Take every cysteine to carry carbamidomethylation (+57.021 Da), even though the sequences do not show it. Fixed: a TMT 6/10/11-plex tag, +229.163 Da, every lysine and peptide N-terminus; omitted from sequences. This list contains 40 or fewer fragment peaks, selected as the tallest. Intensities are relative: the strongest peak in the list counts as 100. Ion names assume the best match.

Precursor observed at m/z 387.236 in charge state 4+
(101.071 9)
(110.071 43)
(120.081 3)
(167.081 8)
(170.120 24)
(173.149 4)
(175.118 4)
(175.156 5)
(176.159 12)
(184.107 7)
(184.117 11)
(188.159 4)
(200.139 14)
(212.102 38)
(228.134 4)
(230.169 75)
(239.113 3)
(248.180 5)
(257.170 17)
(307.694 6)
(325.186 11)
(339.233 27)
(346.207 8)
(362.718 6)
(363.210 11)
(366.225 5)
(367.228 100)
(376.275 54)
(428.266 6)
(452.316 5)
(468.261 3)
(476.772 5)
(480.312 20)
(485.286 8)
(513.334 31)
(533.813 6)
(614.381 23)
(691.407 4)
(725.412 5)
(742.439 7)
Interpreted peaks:
- y1 +K, 376.275
- y2 +H, 513.334
- y2^2, 257.170
- y3 +T, 614.381
- y3^2, 307.694
- y4 +Q, 742.439
- y5^2 +L, 428.266
- y6^2 +N, 485.286
- y7^2 +P, 533.813
- b1 +H, 367.228
- b1^2, 184.117
- b2 +L, 480.312
- b4 +PN, 691.407
- b4^2, 346.207
- y4-NH3, 725.412
- y4-H2O^2, 362.718
- y4-NH3^2, 363.210
- y6-NH3^2, 476.772
- a1, 339.233
- a2, 452.316
- int. PN-CO, 184.107
- int. NL-CO, 200.139
- int. PN, 212.102
- int. NL, 228.134
- int. TH, 239.113
- int. LPN, 325.186
- imm Q, 101.071
- imm H, 110.071
- intact tag, 230.169
Shortlist: {"HLPNLQTHK": "firm, 99%"}
Modifications: only the fixed ones
Chemical formula: C64[13C]8H118N18[15N]2O17
Calculated mass: 1544.9193 Da
Share of listed intensity explained: 88%
Backbone bonds with an ion: 8 of 8
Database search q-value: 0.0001
Source protein: TP53-binding protein 1 (TP53BP1, Q12888)
Location: 46-54

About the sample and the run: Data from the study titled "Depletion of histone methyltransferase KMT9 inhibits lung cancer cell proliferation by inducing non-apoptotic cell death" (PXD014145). The sample was obtained from Homo sapiens. The study asks what the histone methyltransferase KMT9 does in lung cancer cells. A549 lung adenocarcinoma cells were transfected with control siRNA or siRNA against KMT9alpha (4 replicates each), and proteomes were compared by TMT multiplexing alongside RNA-Seq and functional assays. Recorded for this sample: strain: A549; material: cells; time: 3 days after transfection; medium: DMEM with 10% fetal calf serum; mixed conditions: siControl and siKMT9alpha knock-down, 4 replicates each. Proteins were digested with trypsin. Fragmentation: HCD; instrument: Q Exactive.